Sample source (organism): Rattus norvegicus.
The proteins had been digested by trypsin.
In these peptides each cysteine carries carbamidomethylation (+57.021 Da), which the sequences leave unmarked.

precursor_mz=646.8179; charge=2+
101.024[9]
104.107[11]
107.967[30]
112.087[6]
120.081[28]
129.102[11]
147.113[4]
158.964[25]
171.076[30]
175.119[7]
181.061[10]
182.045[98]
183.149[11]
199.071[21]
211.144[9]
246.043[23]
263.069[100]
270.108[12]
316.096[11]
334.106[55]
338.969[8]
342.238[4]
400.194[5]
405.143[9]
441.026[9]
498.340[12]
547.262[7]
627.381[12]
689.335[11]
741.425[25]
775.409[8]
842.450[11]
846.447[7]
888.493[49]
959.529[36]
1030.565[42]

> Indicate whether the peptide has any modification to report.
Yep: oxidation on M2.

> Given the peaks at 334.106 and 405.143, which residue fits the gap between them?
The peaks are 71.037 apart, matching alanine (A) with residue mass 71.037.

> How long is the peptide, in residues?
A total of 11 residues.

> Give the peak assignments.
342.24 (y3 +PII), 498.34 (y4 +R), 627.38 (y5 +E), 741.43 (y6 +N), 888.49 (y7 +F), 959.53 (y8 +A), 1030.57 (y9 +A), 263.07 (b2 +DM[+15.9949]), 334.11 (b3 +A), 405.14 (b4 +A), 199.07 (b2-CH4SO), 270.11 (b3-CH4SO), 316.10 (b3-H2O), 183.15 (int. PI-CO), 211.14 (int. PI), 400.19 (int. NER), 547.26 (int. FNER), 112.09 (R-NH3 immonium), 120.08 (F immonium)

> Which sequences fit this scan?
1) DM[+15.9949]AAFNERPII, 99%

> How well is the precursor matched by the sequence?
Against the calculated m/z of 646.8188, the error is -1.4 ppm.